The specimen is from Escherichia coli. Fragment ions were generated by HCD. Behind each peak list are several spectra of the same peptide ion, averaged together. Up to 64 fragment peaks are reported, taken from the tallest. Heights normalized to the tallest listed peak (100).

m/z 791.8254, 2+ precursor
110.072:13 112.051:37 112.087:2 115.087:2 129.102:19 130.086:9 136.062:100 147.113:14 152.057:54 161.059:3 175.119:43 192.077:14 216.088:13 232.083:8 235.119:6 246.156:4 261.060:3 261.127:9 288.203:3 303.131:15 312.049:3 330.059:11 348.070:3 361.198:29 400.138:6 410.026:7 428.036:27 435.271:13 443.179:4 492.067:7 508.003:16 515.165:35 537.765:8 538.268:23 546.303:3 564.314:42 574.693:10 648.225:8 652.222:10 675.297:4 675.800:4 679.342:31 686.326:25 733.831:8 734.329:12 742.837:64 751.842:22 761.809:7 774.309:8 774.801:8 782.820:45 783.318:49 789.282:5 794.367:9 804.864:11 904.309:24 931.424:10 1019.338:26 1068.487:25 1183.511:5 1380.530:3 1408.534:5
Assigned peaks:
110.072  immonium H
112.087  immonium R-NH3
175.119  y1
288.203  y2
400.138  b2
435.271  y3
515.165  b3
546.303  y4-H2O
564.314  y4
574.693  b8²⁺
648.225  b9²⁺
652.222  b4
679.342  y5
742.837  precursor-H3PO4²⁺
782.820  precursor-H2O²⁺
783.318  precursor-NH3²⁺
789.282  b5
794.367  y6
904.309  b6
931.424  y7
1019.338  b7
1068.487  y8
1183.511  y9
1380.530  a10
1408.534  b10
Sequences that fit:
- Y[+79.9663]RDHHDDEFIR (prob. 0.99)
Formula: C65H92N21O24P
Bond coverage: 9 of 10
Residues whose order the peaks leave open: Y1-R2